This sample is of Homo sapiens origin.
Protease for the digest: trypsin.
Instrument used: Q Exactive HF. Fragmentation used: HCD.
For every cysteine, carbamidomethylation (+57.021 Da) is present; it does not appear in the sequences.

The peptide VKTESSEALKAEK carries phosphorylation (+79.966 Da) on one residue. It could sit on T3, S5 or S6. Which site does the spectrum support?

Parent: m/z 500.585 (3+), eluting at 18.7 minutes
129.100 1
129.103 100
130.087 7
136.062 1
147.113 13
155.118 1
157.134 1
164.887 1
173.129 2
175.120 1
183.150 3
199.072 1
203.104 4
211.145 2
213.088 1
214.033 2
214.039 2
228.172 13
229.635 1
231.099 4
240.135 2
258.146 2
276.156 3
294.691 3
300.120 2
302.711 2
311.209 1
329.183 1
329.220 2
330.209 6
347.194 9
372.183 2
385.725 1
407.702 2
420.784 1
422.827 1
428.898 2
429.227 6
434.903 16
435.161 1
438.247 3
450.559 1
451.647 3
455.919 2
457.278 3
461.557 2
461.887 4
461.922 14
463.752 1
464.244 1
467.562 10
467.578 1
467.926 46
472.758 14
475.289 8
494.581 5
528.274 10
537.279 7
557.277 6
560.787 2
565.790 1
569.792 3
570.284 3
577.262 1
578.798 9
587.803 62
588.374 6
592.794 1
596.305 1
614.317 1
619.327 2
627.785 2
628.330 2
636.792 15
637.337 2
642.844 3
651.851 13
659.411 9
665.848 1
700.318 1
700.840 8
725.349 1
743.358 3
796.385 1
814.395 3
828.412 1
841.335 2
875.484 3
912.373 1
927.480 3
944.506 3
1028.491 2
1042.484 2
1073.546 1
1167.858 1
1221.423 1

Site = S5; peptide = VKTES[+79.9663]SEALKAEK. S5 accounts for y8²⁺ at 438.247 and y8 at 875.484, which S6 cannot do. Localization to S5 is in line with b3 at 329.220 and y9 at 1042.484; localization to T3 is not.

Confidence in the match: 95%
Assignments:
ion	m/z
y1-H2O	129.103
y1-NH3	130.087
y1	147.113
internal TE-CO	203.104
b2-NH3	211.145
internal TE-H2O	213.088
b2	228.172
b4²⁺	229.635
internal TE	231.099
y2-H2O	258.146
y2	276.156
y5²⁺	294.691
b3-H2O	311.209
y3-H2O	329.183
b3	329.220
y6²⁺	330.209
y3	347.194
b7-H3PO4²⁺	372.183
y7-H2O²⁺	385.725
b8-H3PO4²⁺	407.702
y8²⁺	438.247
y4-H2O	457.278
b9-H3PO4²⁺	464.244
y12³⁺	467.562
precursor-H3PO4³⁺	467.926
y9-H3PO4²⁺	472.758
y4	475.289
precursor-H2O³⁺	494.581
y10-H3PO4²⁺	537.279
y10-H2O²⁺	577.262
y11-H3PO4²⁺	587.803
y5	588.374
b6-H3PO4	614.317
y11-H2O²⁺	627.785
b12-H3PO4²⁺	628.330
y11²⁺	636.792
y12-H3PO4²⁺	651.851
y6	659.411
y12²⁺	700.840
b7-H3PO4	743.358
b8-H3PO4	814.395
b7	841.335
y8	875.484
b8	912.373
b9-H3PO4	927.480
y9-H3PO4	944.506
y9	1042.484
y10-H3PO4	1073.546